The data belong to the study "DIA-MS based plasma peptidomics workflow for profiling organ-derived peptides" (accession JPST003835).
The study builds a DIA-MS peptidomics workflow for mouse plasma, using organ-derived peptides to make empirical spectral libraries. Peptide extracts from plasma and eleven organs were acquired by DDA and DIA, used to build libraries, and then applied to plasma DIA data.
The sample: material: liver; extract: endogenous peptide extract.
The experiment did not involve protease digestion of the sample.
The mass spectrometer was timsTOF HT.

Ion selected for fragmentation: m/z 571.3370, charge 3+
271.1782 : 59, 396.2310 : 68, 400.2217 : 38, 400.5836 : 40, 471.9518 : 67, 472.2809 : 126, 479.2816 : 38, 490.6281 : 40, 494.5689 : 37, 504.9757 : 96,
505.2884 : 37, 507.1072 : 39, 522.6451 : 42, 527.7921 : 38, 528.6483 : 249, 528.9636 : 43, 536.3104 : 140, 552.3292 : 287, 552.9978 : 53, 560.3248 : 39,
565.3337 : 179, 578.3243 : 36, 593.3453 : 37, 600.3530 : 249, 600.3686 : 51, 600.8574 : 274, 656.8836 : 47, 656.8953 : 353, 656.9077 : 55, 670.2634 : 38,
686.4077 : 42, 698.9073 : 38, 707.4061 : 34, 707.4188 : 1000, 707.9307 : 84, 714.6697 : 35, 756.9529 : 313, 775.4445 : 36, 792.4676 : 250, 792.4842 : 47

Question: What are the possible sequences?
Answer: GAAVTLKNLTGLNQRR (confidence 99%)

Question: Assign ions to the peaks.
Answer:
y5+	686.4077
y8++	479.2816
y9++	536.3104
y10++	600.3530
y11++	656.8953
y12++	707.4188
y13++	756.9529
y14++	792.4676
y14+++	528.6483
y15+++	552.3292
b5+	400.2217
y9-NH3++	527.7921
y12-NH3++	698.9073
b11-NH3++	505.2884
precursor-H2O+++	565.3337
y10++ iso1	600.8574